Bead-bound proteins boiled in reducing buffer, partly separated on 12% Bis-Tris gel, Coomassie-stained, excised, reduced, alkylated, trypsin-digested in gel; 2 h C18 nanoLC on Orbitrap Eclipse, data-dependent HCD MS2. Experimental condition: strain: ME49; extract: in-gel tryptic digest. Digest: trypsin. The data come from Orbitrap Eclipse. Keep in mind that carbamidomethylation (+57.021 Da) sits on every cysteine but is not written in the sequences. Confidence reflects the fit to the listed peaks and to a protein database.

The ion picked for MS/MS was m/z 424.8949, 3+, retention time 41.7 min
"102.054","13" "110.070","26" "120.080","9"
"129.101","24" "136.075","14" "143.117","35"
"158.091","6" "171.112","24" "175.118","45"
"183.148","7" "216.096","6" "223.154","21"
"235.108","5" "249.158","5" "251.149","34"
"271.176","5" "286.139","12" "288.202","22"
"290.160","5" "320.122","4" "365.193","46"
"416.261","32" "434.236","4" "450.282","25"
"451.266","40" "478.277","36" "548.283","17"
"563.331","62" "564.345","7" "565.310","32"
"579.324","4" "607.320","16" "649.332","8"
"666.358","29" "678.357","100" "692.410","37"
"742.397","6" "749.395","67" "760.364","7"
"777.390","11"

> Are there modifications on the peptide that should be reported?
No, nothing to report.

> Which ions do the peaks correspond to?
175.118 [y1] | 288.202 [y2] | 451.266 [y3] | 565.310 [y4] | 666.358 [y5] | 251.149 [b2] | 365.193 [b4] | 478.277 [b5] | 607.320 [b6] | 158.091 [y1-NH3] | 271.176 [y2-NH3] | 434.236 [y3-NH3] | 548.283 [y4-NH3] | 649.332 [y5-NH3] | 777.390 [y6-H2O] | 290.160 [b3-H2O] | 223.154 [a2] | 450.282 [a5] | 579.324 [a6] | 143.117 [internal LG-CO] | 171.112 [internal LG] | 216.096 [internal TN] | 102.054 [imm(E)] | 110.070 [imm(H)] | 136.075 [imm(Y)]

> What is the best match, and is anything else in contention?
HLGGLETNYIR
Confidence: confident

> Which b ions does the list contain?
b2, b4, b5 and b6.

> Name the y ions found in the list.
y1, y2, y3, y4 and y5.

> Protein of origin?
Rhomboid-like protease 4 (ROM4, Q695T8), residues 327 to 337 (not unique: other genes encoding it, 1).